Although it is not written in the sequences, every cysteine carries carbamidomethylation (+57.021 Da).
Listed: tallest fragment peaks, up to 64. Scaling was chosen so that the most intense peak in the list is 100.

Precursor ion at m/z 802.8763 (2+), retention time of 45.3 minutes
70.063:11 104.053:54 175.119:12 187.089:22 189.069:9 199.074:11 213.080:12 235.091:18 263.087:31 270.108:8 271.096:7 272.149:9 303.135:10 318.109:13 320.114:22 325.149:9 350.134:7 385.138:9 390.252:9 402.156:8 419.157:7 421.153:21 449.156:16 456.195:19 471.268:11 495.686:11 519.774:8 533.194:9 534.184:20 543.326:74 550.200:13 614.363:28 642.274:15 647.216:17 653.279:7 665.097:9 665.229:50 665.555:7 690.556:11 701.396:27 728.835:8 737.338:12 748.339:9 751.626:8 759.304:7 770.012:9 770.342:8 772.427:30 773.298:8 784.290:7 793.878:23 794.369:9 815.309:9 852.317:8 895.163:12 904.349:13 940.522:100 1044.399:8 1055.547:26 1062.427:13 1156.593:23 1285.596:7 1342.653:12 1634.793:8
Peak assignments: 940.52 -> y10, 543.33 -> y5, 104.05 -> imm. M, 665.23 -> b6, 263.09 -> b2, 772.43 -> y8, 614.36 -> y6, 701.40 -> y7, 1055.55 -> y11, 1156.59 -> y12, 793.88 -> prec-H2O^2+, 320.11 -> b3, 235.09 -> a2, 647.22 -> b6-H2O, 449.16 -> b4, 1062.43 -> b11, 550.20 -> b5, 904.35 -> b9, 1342.65 -> y14, 175.12 -> y1, 70.06 -> imm. P, 189.07 -> int MG, 815.31 -> b8-H2O, 794.37 -> prec-NH3^2+, 519.77 -> y11-NH3^2+, 1044.40 -> b11-H2O, 728.84 -> y15-NH3^2+, 419.16 -> int MGET
Assignment: MMGETDPAASAPGTIR - confident
Molecular formula: C65H109N19O24S2
Theoretical neutral mass: 1603.7334 Da
Precursor error: +2.9 ppm
Matched intensity: 64%
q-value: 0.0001
Neutral mass: 1603.738 Da
Stretches of unproven order: P7-A8, P12-I15

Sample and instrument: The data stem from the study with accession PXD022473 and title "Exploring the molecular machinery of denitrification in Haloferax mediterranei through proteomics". The sample is from Haloferax mediterranei ATCC 33500. The sample: strain: R-4 (ATCC 33500); material: membrane fraction (detergent micelles); genotype: wild type; treatment: anaerobic with 50 mM nitrate (denitrifying); time: 6 days anaerobic incubation; medium: 20% salt water with 0.5% yeast extract; extract: Triton X-100 solubilised membrane proteins; method: reversed-phase peptide LC, positive ESI QTOF, Auto MS/MS. Peptides were generated by digestion with trypsin. Spectra were acquired by CID fragmentation.